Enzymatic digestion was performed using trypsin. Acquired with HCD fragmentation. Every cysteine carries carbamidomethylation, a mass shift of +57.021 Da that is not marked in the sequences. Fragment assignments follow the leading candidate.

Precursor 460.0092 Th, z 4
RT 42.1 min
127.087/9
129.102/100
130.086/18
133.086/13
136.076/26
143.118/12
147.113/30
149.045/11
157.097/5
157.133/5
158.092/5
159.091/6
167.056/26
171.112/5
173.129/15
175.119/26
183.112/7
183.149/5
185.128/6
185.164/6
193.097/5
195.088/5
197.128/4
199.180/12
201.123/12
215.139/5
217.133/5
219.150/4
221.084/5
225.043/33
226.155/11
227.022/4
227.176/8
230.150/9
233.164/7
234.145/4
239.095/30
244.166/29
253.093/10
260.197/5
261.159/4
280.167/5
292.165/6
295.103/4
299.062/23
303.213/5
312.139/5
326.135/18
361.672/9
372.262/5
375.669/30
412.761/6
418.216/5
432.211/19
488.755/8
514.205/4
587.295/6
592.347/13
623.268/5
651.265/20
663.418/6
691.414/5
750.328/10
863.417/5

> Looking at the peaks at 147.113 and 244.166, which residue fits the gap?
The residue matching the gap of 97.053 is proline (P), residue mass 97.053.

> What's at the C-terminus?
Lysine [K].

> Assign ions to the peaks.
147.11	y1
244.17	y2
372.26	y3
592.35	y5
691.41	y6
253.09	b2
514.21	b4
651.27	b5
326.14	b5++
750.33	b6
375.67	b6++
863.42	b7
432.21	b7++
488.76	b8++
129.10	y1-H2O
130.09	y1-NH3
226.16	y2-H2O
623.27	a5
136.08	immonium Y

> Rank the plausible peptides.
DHFNHVILAVVGYKPK, probability 0.99

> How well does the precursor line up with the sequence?
Computed m/z 460.0084, giving +1.7 ppm error.

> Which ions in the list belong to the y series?
y1, y2, y3, y5 and y6.

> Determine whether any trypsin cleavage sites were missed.
There are none.